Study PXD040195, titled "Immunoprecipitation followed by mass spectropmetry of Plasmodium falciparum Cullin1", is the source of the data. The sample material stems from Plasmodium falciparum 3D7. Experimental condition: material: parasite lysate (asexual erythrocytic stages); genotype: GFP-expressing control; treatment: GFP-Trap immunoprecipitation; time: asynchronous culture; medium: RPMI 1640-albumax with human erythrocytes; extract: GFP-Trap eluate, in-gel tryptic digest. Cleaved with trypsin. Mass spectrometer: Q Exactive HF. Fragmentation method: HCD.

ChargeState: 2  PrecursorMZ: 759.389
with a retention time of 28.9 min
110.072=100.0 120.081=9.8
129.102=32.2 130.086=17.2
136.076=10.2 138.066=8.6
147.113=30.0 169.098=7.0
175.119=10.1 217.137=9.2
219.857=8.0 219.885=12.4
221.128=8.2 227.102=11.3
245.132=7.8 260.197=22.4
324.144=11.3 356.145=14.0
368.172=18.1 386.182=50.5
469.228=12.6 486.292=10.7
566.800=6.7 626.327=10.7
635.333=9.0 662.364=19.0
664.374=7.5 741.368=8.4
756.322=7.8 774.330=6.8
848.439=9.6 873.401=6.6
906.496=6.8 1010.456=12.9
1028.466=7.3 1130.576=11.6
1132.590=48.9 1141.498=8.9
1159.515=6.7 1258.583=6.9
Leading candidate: TFHPEEISSMVLK
ID confidence: secure
Explained intensity: 74% | From protein: Heat shock 70 kDa protein (PF3D7_0831700, K7NTP5) | Species: Plasmodium falciparum | Neutral mass: 1516.763 Da | Residues the ladder does not order: T1-F2, P4-E5, E6-I7
Peak labels: 110.072 = H immonium, 120.081 = F immonium, 129.102 = y1-H2O, 130.086 = y1-NH3, 147.113 = y1, 221.128 = a2, 227.102 = PE internal, 260.197 = y2, 356.145 = PEE internal, 368.172 = b3-H2O, 386.182 = b3, 469.228 = PEEI internal, 566.800 = y10++, 626.327 = y11-H2O++, 635.333 = y11++, 664.374 = y6, 906.496 = y8, 1010.456 = b9-H2O, 1028.466 = b9, 1132.590 = y10, 1141.498 = b10-H2O, 1159.515 = b10, 1258.583 = b11